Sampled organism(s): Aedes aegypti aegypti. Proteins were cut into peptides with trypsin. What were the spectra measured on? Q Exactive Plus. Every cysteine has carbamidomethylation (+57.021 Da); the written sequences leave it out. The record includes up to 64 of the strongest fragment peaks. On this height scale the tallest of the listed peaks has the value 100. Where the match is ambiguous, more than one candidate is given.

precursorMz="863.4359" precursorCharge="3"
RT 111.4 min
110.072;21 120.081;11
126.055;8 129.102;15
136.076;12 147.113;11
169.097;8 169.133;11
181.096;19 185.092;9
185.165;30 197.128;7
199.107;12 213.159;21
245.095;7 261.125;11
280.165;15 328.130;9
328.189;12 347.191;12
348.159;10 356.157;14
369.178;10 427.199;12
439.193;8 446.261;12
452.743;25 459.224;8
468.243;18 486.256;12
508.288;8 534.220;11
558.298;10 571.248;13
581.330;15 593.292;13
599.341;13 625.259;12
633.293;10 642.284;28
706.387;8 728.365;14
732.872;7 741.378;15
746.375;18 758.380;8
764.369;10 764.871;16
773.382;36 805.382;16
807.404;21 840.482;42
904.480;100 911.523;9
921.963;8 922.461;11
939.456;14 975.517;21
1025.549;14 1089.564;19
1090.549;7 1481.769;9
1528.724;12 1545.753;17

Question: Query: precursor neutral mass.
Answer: The m/z less the proton mass (1.00728), all multiplied by 3, is 2587.286 Da.

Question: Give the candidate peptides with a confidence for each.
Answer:
- IVDASIM[Oxidation]PTVPSGNTNAPTIM[Oxidation]VAEK (confident, 99%)

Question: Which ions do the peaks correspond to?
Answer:
| m/z | ion |
|---|---|
| 147.11 | y1 |
| 347.19 | y3 |
| 446.26 | y4 |
| 593.29 | y5 |
| 706.39 | y6 |
| 904.48 | y8 |
| 452.74 | y8++ |
| 975.52 | y9 |
| 1089.56 | y10 |
| 1545.75 | y15 |
| 773.38 | y15++ |
| 921.96 | y18++ |
| 213.16 | b2 |
| 328.19 | b3 |
| 486.26 | b5 |
| 599.34 | b6 |
| 746.38 | b7 |
| 129.10 | y1-H2O |
| 840.48 | y8-CH4SO |
| 911.52 | y9-CH4SO |
| 1528.72 | y15-NH3 |
| 741.38 | y15-CH4SO++ |
| 764.37 | y15-H2O++ |
| 764.87 | y15-NH3++ |
| 468.24 | b5-H2O |
| 581.33 | b6-H2O |
| 728.37 | b7-H2O |
| 185.17 | a2 |
| 169.10 | internal AP |
| 169.13 | internal VP-CO |
| 181.10 | internal PT-H2O |
| 185.09 | internal PS |
| 197.13 | internal VP |
| 199.11 | internal PT |
| 245.10 | internal M[Oxidation]P |
| 261.13 | internal IM[Oxidation] |
| 348.16 | internal SIM[Oxidation] |
| 356.16 | internal PSGN |
| 459.22 | internal IM[Oxidation]PT |
| 558.30 | internal PTIM[Oxidation]V |
| 571.25 | internal PSGNTN |
| 922.46 | y18++ isotope |

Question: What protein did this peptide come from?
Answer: Glucose-methanol-choline oxidoreductase N-terminal domain-containing protein (110679627, A0A6I8U312), residues 481 to 505.

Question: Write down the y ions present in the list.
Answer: y1, y3, y4, y5, y6, y8, y9, y10, y15 and y18.